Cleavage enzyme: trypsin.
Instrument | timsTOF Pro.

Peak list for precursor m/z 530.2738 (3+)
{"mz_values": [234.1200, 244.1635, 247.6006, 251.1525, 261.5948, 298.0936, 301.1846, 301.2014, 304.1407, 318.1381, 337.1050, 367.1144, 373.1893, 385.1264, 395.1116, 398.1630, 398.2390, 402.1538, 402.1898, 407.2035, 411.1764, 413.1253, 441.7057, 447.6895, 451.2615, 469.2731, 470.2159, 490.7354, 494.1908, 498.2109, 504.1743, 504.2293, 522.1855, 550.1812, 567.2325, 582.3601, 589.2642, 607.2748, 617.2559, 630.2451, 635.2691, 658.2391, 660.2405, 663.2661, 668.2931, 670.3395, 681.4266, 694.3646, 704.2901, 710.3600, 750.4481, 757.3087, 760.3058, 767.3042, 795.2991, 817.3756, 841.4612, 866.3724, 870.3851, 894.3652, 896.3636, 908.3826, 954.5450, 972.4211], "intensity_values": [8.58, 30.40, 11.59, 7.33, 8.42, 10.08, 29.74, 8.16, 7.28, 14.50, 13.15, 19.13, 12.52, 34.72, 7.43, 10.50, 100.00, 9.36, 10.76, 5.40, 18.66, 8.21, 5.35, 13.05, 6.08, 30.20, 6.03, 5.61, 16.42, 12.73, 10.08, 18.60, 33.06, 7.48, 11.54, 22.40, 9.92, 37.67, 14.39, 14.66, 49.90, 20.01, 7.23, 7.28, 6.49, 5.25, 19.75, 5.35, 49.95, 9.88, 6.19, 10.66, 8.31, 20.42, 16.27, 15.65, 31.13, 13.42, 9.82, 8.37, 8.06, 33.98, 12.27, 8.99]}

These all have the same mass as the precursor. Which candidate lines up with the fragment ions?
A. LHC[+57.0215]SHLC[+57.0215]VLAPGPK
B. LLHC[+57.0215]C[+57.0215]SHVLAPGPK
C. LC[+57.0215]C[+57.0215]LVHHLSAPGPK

LHC[+57.0215]SHLC[+57.0215]VLAPGPK, option A. The counts of b and y ions that match are 15 for A, 8 for B and 4 for C.

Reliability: confident, 99%
Ion assignments: 398.2390: y_4 | 635.2691: b_5 | 607.2748: a_5 | 385.1264: internal-HC[+57.0215]S | 908.3826: b_7 | 522.1855: internal-HC[+57.0215]SH | 841.4612: y_8 | 244.1635: y_2 | 469.2731: y_5 | 301.1846: y_3 | 582.3601: y_6 | 681.4266: y_7 | 367.1144: internal-HC[+57.0215]S-H2O | 411.1764: b_3 | 504.2293: b_8^2 | 318.1381: b_5^2 | 617.2559: b_5-H2O | 498.2109: b_4 | 373.1893: internal-LC[+57.0215]V | 954.5450: y_9 | 298.0936: internal-HC[+57.0215] | 251.1525: b_2 | 470.2159: a_4